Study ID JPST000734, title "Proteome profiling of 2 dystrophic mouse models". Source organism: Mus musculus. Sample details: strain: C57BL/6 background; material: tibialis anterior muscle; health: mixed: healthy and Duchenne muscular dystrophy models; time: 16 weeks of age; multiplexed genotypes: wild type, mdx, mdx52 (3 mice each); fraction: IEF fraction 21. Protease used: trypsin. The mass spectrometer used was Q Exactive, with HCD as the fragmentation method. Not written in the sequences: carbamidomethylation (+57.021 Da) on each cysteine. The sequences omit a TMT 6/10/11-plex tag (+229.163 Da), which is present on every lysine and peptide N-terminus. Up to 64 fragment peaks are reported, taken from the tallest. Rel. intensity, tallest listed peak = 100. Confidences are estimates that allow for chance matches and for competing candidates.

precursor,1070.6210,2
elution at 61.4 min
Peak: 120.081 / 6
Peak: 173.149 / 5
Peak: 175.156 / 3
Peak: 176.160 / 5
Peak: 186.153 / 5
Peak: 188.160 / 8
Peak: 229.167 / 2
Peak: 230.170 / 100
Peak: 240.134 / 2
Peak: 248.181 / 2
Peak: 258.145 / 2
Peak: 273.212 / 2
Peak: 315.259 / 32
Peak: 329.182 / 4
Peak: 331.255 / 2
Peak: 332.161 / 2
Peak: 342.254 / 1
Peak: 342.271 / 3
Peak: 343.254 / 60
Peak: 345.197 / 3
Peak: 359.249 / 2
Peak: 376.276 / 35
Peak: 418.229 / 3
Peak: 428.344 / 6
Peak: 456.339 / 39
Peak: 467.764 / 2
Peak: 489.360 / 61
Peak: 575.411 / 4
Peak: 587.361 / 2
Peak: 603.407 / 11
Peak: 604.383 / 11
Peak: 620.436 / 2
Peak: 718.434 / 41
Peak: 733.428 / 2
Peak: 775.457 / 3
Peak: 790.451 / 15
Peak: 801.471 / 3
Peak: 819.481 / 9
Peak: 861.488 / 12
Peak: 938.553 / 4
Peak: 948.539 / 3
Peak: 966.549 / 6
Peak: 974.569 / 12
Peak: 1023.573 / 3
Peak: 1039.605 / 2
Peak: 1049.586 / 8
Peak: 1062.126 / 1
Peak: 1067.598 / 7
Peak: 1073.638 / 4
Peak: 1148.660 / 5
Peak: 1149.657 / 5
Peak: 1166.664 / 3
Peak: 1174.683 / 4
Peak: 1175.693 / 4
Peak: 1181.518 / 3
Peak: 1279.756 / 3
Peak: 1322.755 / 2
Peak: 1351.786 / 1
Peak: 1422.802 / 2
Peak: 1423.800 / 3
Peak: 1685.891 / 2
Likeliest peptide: LLFN(+0.98)TFTVLAGEDLK
Match confidence: very strong, 99%
Modified residues: deamidation on N4; Molecular formula: C95[13C]8H164N18[15N]2O28; Precursor error: +1.9 ppm; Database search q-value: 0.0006; Protein match: Titin (Ttn, A2ASS6); Species: Mus musculus
Peak assignments: 230.17 -> cleaved tag, 489.36 -> y_2, 343.25 -> b_1, 718.43 -> b_4, 456.34 -> b_2, 376.28 -> y_1, 315.26 -> a_1, 790.45 -> y_5, 861.49 -> y_6, 974.57 -> y_7, 604.38 -> y_3, 603.41 -> b_3, 819.48 -> b_5, 1049.59 -> b_7-H2O, 1067.60 -> b_7, 428.34 -> a_2, 966.55 -> b_6, 120.08 -> Imm-F, 1149.66 -> b_8-H2O isotope, 1148.66 -> b_8-H2O, 575.41 -> a_3, 1175.69 -> y_9 isotope, 938.55 -> a_6, 1073.64 -> y_8, 1174.68 -> y_9, 1279.76 -> b_9, 1166.66 -> b_8, 801.47 -> b_5-H2O, 948.54 -> b_6-H2O, 1423.80 -> y_11 isotope, 1422.80 -> y_11, 733.43 -> y_4, 587.36 -> y_3-NH3, 1039.61 -> a_7, 359.25 -> y_1-NH3